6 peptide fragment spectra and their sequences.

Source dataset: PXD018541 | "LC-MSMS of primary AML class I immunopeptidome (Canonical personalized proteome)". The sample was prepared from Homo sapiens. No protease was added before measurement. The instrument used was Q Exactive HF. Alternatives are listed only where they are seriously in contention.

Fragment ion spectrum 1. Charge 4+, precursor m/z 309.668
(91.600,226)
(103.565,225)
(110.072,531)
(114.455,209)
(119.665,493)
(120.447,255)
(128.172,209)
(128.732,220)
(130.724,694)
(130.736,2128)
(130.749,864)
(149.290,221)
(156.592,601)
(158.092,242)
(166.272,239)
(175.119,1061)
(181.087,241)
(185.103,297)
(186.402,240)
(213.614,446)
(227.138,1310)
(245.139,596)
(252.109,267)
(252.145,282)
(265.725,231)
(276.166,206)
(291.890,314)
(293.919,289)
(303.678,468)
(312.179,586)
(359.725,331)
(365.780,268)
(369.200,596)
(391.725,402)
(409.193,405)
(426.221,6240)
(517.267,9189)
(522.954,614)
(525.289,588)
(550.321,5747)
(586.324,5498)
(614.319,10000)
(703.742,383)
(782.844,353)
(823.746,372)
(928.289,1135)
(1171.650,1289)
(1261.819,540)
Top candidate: RRM(+15.99)GPPVGGHR [confident, 99%]
Peak annotations:
(91.600,226) unknown
(103.565,225) unknown
(110.072,531) imm(H)
(114.455,209) unknown
(119.665,493) unknown
(120.447,255) unknown
(128.172,209) unknown
(128.732,220) unknown
(130.724,694) unknown
(130.736,2128) unknown
(130.749,864) unknown
(149.290,221) unknown
(156.592,601) y2^2
(158.092,242) y1-NH3
(166.272,239) unknown
(175.119,1061) y1
(181.087,241) unknown
(185.103,297) y3^2
(186.402,240) unknown
(213.614,446) y4^2
(227.138,1310) unknown
(245.139,596) unknown
(252.109,267) internal GGH
(252.145,282) unknown
(265.725,231) unknown
(276.166,206) unknown
(291.890,314) unknown
(293.919,289) unknown
(303.678,468) unknown
(312.179,586) y2
(359.725,331) unknown
(365.780,268) unknown
(369.200,596) y3
(391.725,402) unknown
(409.193,405) y4-NH3
(426.221,6240) y4
(517.267,9189) b4
(522.954,614) unknown
(525.289,588) y5
(550.321,5747) b5-CH4SO
(586.324,5498) a5
(614.319,10000) b5
(703.742,383) unknown
(782.844,353) unknown
(823.746,372) unknown
(928.289,1135) unknown
(1171.650,1289) unknown
(1261.819,540) unknown

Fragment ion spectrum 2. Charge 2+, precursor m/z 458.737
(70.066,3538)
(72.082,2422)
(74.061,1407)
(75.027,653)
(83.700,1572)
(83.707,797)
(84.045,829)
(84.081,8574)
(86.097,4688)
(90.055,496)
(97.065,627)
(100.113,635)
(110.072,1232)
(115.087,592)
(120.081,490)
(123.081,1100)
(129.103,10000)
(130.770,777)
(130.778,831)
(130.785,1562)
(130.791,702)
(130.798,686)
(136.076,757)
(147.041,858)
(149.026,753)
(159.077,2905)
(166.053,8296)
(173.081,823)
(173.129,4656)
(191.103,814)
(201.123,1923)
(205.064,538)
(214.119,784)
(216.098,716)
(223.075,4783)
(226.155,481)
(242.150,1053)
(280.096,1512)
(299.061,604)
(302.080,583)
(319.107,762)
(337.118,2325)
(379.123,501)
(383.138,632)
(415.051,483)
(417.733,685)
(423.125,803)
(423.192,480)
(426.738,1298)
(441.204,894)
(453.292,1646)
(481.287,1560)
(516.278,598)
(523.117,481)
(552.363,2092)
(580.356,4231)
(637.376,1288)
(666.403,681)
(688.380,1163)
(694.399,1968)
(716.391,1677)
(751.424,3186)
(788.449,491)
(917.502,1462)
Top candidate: GPRGIVGGGM(+15.99) [confident, 99%]
Peak annotations:
(70.066,3538) imm(P)
(72.082,2422) imm(V)
(74.061,1407) unknown
(75.027,653) unknown
(83.700,1572) unknown
(83.707,797) unknown
(84.045,829) unknown
(84.081,8574) unknown
(86.097,4688) imm(L/I)
(90.055,496) unknown
(97.065,627) unknown
(100.113,635) unknown
(110.072,1232) unknown
(115.087,592) unknown
(120.081,490) unknown
(123.081,1100) unknown
(129.103,10000) unknown
(130.770,777) unknown
(130.778,831) unknown
(130.785,1562) unknown
(130.791,702) unknown
(130.798,686) unknown
(136.076,757) unknown
(147.041,858) unknown
(149.026,753) unknown
(159.077,2905) y2-CH4SO
(166.053,8296) y1
(173.081,823) unknown
(173.129,4656) unknown
(191.103,814) unknown
(201.123,1923) unknown
(205.064,538) y2-H2O
(214.119,784) internal VGG
(216.098,716) y3-CH4SO
(223.075,4783) y2
(226.155,481) unknown
(242.150,1053) unknown
(280.096,1512) y3
(299.061,604) unknown
(302.080,583) unknown
(319.107,762) y4-H2O
(337.118,2325) y4
(379.123,501) unknown
(383.138,632) unknown
(415.051,483) unknown
(417.733,685) unknown
(423.125,803) unknown
(423.192,480) unknown
(426.738,1298) p-CH4SO^2
(441.204,894) unknown
(453.292,1646) a5
(481.287,1560) b5
(516.278,598) unknown
(523.117,481) unknown
(552.363,2092) a6
(580.356,4231) b6
(637.376,1288) b7
(666.403,681) a8
(688.380,1163) unknown
(694.399,1968) b8
(716.391,1677) unknown
(751.424,3186) b9
(788.449,491) unknown
(917.502,1462) unknown

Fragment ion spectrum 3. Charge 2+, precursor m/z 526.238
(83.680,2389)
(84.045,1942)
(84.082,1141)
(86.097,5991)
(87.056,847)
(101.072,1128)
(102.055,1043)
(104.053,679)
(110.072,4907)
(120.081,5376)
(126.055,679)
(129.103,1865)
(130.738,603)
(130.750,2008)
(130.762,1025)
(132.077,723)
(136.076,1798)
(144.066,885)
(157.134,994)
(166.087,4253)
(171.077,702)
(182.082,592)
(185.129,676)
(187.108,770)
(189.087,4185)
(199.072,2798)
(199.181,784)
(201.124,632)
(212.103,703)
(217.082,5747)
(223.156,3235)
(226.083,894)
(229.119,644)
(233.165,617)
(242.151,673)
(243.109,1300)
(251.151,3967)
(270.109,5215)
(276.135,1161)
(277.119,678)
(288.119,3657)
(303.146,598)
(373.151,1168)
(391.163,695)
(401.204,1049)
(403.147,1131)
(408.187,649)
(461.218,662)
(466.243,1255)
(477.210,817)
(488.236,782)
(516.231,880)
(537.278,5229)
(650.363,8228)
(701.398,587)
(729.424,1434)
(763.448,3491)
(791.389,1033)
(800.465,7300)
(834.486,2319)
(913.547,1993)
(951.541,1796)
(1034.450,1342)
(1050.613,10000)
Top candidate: SEADLQNQF [confident, 99%]
Peak annotations:
(83.680,2389) unknown
(84.045,1942) imm(E-H2O)
(84.082,1141) unknown
(86.097,5991) imm(L/I)
(87.056,847) imm(N)
(101.072,1128) imm(Q)
(102.055,1043) imm(E)
(104.053,679) unknown
(110.072,4907) unknown
(120.081,5376) imm(F)
(126.055,679) unknown
(129.103,1865) unknown
(130.738,603) unknown
(130.750,2008) unknown
(130.762,1025) unknown
(132.077,723) unknown
(136.076,1798) unknown
(144.066,885) unknown
(157.134,994) unknown
(166.087,4253) y1
(171.077,702) unknown
(182.082,592) unknown
(185.129,676) unknown
(187.108,770) unknown
(189.087,4185) a2
(199.072,2798) b2-H2O
(199.181,784) unknown
(201.124,632) unknown
(212.103,703) unknown
(217.082,5747) b2
(223.156,3235) unknown
(226.083,894) unknown
(229.119,644) unknown
(233.165,617) unknown
(242.151,673) unknown
(243.109,1300) unknown
(251.151,3967) unknown
(270.109,5215) b3-H2O
(276.135,1161) y2-H2O
(277.119,678) y2-NH3
(288.119,3657) b3
(303.146,598) unknown
(373.151,1168) unknown
(391.163,695) y3-NH3
(401.204,1049) unknown
(403.147,1131) b4
(408.187,649) y3
(461.218,662) unknown
(466.243,1255) unknown
(477.210,817) unknown
(488.236,782) a5
(516.231,880) b5
(537.278,5229) unknown
(650.363,8228) unknown
(701.398,587) unknown
(729.424,1434) unknown
(763.448,3491) unknown
(791.389,1033) unknown
(800.465,7300) unknown
(834.486,2319) unknown
(913.547,1993) unknown
(951.541,1796) unknown
(1034.450,1342) unknown
(1050.613,10000) unknown

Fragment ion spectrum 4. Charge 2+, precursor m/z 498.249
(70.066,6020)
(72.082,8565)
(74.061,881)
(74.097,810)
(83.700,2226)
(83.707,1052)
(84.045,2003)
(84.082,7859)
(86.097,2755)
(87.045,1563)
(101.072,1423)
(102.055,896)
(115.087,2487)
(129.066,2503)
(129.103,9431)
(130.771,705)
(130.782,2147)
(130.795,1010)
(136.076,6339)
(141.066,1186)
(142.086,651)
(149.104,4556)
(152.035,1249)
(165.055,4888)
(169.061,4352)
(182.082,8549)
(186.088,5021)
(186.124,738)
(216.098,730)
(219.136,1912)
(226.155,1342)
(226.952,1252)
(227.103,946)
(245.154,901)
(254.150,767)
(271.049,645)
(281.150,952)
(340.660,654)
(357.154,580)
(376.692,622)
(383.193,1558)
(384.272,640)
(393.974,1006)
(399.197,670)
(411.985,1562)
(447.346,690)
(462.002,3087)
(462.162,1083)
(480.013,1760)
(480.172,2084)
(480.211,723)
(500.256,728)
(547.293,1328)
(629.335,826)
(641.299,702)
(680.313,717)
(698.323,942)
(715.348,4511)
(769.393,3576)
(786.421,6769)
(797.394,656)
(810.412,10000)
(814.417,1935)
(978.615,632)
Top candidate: GQGTRTNVY [confident, 99%]
Peak annotations:
(70.066,6020) unknown
(72.082,8565) imm(V)
(74.061,881) imm(T)
(74.097,810) unknown
(83.700,2226) unknown
(83.707,1052) unknown
(84.045,2003) imm(Q-NH3)
(84.082,7859) unknown
(86.097,2755) unknown
(87.045,1563) unknown
(101.072,1423) imm(Q)
(102.055,896) unknown
(115.087,2487) unknown
(129.066,2503) unknown
(129.103,9431) unknown
(130.771,705) unknown
(130.782,2147) unknown
(130.795,1010) unknown
(136.076,6339) imm(Y)
(141.066,1186) unknown
(142.086,651) unknown
(149.104,4556) unknown
(152.035,1249) unknown
(165.055,4888) unknown
(169.061,4352) b2-NH3
(182.082,8549) y1
(186.088,5021) b2
(186.124,738) unknown
(216.098,730) unknown
(219.136,1912) unknown
(226.155,1342) unknown
(226.952,1252) unknown
(227.103,946) unknown
(245.154,901) unknown
(254.150,767) unknown
(271.049,645) unknown
(281.150,952) y2
(340.660,654) unknown
(357.154,580) unknown
(376.692,622) unknown
(383.193,1558) unknown
(384.272,640) unknown
(393.974,1006) unknown
(399.197,670) b8-NH3^2
(411.985,1562) unknown
(447.346,690) unknown
(462.002,3087) unknown
(462.162,1083) unknown
(480.013,1760) unknown
(480.172,2084) unknown
(480.211,723) unknown
(500.256,728) b5
(547.293,1328) unknown
(629.335,826) unknown
(641.299,702) unknown
(680.313,717) unknown
(698.323,942) b7-NH3
(715.348,4511) b7
(769.393,3576) unknown
(786.421,6769) a8
(797.394,656) b8-NH3
(810.412,10000) y7
(814.417,1935) b8
(978.615,632) unknown

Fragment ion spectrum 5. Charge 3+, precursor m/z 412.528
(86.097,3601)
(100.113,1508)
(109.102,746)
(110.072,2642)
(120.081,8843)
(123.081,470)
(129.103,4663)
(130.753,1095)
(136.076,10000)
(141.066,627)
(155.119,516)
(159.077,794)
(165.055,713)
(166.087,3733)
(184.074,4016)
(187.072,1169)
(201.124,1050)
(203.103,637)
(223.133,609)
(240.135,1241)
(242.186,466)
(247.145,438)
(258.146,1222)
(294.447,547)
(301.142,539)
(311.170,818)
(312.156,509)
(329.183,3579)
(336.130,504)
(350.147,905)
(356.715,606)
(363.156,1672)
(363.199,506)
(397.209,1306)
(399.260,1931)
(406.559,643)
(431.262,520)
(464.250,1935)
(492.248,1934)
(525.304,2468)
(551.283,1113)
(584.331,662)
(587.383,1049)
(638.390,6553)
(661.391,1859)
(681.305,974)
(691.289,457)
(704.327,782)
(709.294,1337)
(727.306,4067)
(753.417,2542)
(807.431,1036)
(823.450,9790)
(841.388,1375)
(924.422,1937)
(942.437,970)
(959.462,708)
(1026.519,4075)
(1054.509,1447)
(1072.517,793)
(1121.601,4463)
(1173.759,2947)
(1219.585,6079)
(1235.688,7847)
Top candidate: KEAYPDHTQF [confident, 99%]
Peak annotations:
(86.097,3601) unknown
(100.113,1508) unknown
(109.102,746) unknown
(110.072,2642) imm(H)
(120.081,8843) imm(F)
(123.081,470) unknown
(129.103,4663) unknown
(130.753,1095) unknown
(136.076,10000) imm(Y)
(141.066,627) unknown
(155.119,516) unknown
(159.077,794) unknown
(165.055,713) unknown
(166.087,3733) y1
(184.074,4016) unknown
(187.072,1169) unknown
(201.124,1050) unknown
(203.103,637) unknown
(223.133,609) unknown
(240.135,1241) b2-H2O
(242.186,466) unknown
(247.145,438) unknown
(258.146,1222) b2
(294.447,547) unknown
(301.142,539) unknown
(311.170,818) b3-H2O
(312.156,509) b3-NH3
(329.183,3579) b3
(336.130,504) unknown
(350.147,905) internal PDH
(356.715,606) unknown
(363.156,1672) unknown
(363.199,506) unknown
(397.209,1306) unknown
(399.260,1931) unknown
(406.559,643) unknown
(431.262,520) unknown
(464.250,1935) a4
(492.248,1934) b4
(525.304,2468) unknown
(551.283,1113) unknown
(584.331,662) unknown
(587.383,1049) unknown
(638.390,6553) unknown
(661.391,1859) unknown
(681.305,974) unknown
(691.289,457) unknown
(704.327,782) b6
(709.294,1337) unknown
(727.306,4067) y6-NH3
(753.417,2542) unknown
(807.431,1036) unknown
(823.450,9790) unknown
(841.388,1375) b7
(924.422,1937) b8-H2O
(942.437,970) b8
(959.462,708) unknown
(1026.519,4075) unknown
(1054.509,1447) unknown
(1072.517,793) unknown
(1121.601,4463) unknown
(1173.759,2947) unknown
(1219.585,6079) unknown
(1235.688,7847) unknown

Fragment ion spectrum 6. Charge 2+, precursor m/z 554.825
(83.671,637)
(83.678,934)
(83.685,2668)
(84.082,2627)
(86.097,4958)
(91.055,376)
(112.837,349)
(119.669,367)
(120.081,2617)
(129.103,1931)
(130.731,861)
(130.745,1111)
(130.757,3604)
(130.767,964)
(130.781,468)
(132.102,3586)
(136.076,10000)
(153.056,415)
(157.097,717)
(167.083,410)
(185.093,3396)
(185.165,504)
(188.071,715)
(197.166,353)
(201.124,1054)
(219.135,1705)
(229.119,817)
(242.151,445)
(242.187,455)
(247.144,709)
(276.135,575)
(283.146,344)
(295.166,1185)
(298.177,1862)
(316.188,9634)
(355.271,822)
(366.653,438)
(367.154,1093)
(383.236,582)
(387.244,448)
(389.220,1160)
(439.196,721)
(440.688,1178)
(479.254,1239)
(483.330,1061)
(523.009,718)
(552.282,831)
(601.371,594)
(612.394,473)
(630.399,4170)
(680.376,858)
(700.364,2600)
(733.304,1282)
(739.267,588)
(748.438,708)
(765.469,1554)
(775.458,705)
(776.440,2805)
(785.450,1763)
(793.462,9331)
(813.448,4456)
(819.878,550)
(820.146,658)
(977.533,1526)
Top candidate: KLLQFYPSL [confident, 99%]
Peak annotations:
(83.671,637) unknown
(83.678,934) unknown
(83.685,2668) unknown
(84.082,2627) imm(K-NH3)
(86.097,4958) imm(L/I)
(91.055,376) unknown
(112.837,349) unknown
(119.669,367) unknown
(120.081,2617) imm(F)
(129.103,1931) unknown
(130.731,861) unknown
(130.745,1111) unknown
(130.757,3604) unknown
(130.767,964) unknown
(130.781,468) unknown
(132.102,3586) y1
(136.076,10000) imm(Y)
(153.056,415) unknown
(157.097,717) internal PS-CO
(167.083,410) internal PS-H2O
(185.093,3396) internal PS
(185.165,504) unknown
(188.071,715) unknown
(197.166,353) unknown
(201.124,1054) y2-H2O
(219.135,1705) y2
(229.119,817) unknown
(242.151,445) internal LQ
(242.187,455) b2
(247.144,709) unknown
(276.135,575) internal QF
(283.146,344) unknown
(295.166,1185) unknown
(298.177,1862) y3-H2O
(316.188,9634) y3
(355.271,822) b3
(366.653,438) unknown
(367.154,1093) unknown
(383.236,582) unknown
(387.244,448) unknown
(389.220,1160) internal LQF
(439.196,721) internal QFY
(440.688,1178) unknown
(479.254,1239) y4
(483.330,1061) b4
(523.009,718) unknown
(552.282,831) internal LQFY
(601.371,594) unknown
(612.394,473) b5-H2O
(630.399,4170) b5
(680.376,858) unknown
(700.364,2600) unknown
(733.304,1282) unknown
(739.267,588) unknown
(748.438,708) unknown
(765.469,1554) a6
(775.458,705) b6-H2O
(776.440,2805) b6-NH3
(785.450,1763) unknown
(793.462,9331) b6
(813.448,4456) unknown
(819.878,550) unknown
(820.146,658) unknown
(977.533,1526) unknown